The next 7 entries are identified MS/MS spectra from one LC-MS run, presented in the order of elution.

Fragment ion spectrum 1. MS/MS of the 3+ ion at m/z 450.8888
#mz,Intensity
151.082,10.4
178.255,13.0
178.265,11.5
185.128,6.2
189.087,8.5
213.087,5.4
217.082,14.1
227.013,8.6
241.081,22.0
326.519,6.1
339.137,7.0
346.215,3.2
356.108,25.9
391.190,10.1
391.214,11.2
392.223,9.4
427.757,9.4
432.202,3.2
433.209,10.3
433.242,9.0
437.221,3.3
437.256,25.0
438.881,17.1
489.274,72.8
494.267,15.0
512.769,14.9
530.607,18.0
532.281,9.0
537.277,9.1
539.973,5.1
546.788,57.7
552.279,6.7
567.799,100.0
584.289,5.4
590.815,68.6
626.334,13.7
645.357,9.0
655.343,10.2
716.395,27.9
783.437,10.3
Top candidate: EEDPVTKERTF
Confidence: fairly confident
Assignments: 241.08 b2-H2O, 326.52 y8+++, 356.11 b3-H2O, 391.19 b7-H2O++, 391.21 y6++, 489.27 y8++, 546.79 y9++, 552.28 y4, 584.29 b10-H2O++
Looks chimeric with: ALADGVQKV [z=2] - 185.13 b2, 645.36 y6, 655.34 b7, 716.40 y7, 783.44 b8

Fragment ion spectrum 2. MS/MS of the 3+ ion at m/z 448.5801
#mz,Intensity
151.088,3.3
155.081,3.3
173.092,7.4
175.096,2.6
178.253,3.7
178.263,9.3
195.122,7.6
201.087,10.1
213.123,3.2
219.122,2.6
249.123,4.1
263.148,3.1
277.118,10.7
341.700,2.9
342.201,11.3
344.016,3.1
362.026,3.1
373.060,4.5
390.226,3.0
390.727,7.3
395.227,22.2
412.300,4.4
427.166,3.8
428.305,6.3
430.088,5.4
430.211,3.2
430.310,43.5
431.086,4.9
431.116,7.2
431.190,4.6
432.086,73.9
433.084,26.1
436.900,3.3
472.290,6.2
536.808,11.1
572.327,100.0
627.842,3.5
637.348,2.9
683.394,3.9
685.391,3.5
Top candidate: AEAEVELSARRL
Confidence: fairly confident
Assignments: 173.09 a2, 201.09 b2, 342.20 VEL internal, 472.29 y8++, 536.81 y9++, 572.33 y10++, 627.84 y11-H2O++

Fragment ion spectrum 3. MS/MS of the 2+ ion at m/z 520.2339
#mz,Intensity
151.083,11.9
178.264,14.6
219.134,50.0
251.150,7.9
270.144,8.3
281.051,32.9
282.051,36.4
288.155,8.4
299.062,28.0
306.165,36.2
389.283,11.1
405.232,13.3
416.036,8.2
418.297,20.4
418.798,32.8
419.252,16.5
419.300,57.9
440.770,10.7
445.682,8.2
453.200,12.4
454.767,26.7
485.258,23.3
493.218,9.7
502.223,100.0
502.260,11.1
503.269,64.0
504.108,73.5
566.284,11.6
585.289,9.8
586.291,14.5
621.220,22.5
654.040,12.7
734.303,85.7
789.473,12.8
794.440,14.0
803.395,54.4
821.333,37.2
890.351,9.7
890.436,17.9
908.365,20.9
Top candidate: DETQM(+15.99)ISSL
Confidence: confident
Assignments: 219.13 y2, 288.16 y3-H2O, 306.17 y3, 419.25 y4, 566.28 y5, 621.22 b5, 734.30 b6, 821.33 b7, 890.35 b8-H2O, 908.37 b8

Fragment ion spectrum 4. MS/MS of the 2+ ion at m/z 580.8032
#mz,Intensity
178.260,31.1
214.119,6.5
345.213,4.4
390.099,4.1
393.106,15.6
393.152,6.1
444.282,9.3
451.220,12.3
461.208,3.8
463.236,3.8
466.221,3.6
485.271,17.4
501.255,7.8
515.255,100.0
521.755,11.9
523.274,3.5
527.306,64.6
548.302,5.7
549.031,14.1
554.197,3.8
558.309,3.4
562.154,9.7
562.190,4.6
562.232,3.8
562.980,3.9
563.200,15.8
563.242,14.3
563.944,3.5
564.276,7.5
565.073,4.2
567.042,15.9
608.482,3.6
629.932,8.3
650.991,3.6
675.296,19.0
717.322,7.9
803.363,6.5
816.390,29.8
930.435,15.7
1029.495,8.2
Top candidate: AELM(+15.99)QQVNVL
Confidence: confident
Assignments: 345.21 y3, 444.28 y4, 461.21 b4, 717.32 b6, 816.39 b7, 930.44 b8, 1029.50 b9

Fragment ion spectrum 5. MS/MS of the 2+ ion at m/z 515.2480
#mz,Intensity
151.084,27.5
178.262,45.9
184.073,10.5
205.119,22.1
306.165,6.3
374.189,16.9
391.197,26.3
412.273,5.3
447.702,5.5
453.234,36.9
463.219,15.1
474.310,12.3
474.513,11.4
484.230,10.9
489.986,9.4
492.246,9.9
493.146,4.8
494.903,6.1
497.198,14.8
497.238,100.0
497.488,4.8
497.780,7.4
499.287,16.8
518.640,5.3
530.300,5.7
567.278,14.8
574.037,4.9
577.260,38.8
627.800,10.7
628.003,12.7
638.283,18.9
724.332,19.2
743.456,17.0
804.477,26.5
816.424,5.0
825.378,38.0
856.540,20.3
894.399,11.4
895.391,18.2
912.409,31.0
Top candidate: YGIENFTSV
Confidence: confident
Assignments: 205.12 y2, 306.17 y3, 453.23 y4, 463.22 b4, 567.28 y5, 577.26 b5, 724.33 b6, 825.38 b7, 894.40 b8-H2O, 895.39 b8-NH3, 912.41 b8

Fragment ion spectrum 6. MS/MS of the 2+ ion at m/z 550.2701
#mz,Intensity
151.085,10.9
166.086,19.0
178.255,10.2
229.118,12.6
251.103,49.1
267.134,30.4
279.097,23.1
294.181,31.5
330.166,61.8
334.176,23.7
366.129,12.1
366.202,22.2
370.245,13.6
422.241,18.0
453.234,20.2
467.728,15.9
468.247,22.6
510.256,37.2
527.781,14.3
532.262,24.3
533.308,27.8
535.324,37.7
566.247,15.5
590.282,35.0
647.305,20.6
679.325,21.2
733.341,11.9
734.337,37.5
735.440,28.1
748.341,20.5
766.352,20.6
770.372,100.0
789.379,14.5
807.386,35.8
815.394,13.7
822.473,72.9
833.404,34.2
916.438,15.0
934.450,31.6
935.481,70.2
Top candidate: VETPYGSVTF
Confidence: confident
Assignments: 166.09 y1, 229.12 b2, 267.13 y2, 330.17 b3, 366.20 y3, 453.23 y4, 510.26 y5, 590.28 b5, 647.31 b6, 734.34 b7, 770.37 y7, 815.39 b8-H2O, 833.40 b8, 916.44 b9-H2O, 934.45 b9
Looks chimeric with: DYSSILQKF [z=2] - 279.10 b2, 294.18 y2, 366.13 b3, 422.24 y3, 535.32 y4, 566.25 b5, 679.33 b6, 735.44 y6, 807.39 b7, 822.47 y7, 935.48 b8

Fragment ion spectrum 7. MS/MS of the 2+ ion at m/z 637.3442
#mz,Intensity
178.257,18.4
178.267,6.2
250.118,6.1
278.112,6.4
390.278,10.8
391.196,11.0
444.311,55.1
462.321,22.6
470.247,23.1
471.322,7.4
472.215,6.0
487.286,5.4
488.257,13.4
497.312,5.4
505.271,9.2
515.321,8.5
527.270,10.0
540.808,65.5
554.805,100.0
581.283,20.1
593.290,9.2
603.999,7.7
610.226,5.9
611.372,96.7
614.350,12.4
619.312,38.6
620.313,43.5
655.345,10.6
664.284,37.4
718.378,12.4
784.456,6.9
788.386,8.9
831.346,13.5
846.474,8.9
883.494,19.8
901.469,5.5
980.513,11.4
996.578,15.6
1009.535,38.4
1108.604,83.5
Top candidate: NYIDIVKYVF
Confidence: confident
Assignments: 250.12 a2, 278.11 b2, 391.20 b3, 505.27 b8++, 554.81 b9++, 619.31 b5, 718.38 b6, 846.47 b7, 883.49 y7, 996.58 y8, 1009.54 b8, 1108.60 b9

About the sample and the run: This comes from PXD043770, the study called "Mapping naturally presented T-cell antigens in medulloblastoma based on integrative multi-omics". The sample derives from Homo sapiens. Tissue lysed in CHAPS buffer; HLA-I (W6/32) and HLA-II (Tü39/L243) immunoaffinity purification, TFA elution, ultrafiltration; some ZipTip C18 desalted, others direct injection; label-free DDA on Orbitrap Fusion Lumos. The peptides were analyzed without enzymatic digestion. Instrument: Orbitrap Fusion Lumos, CID.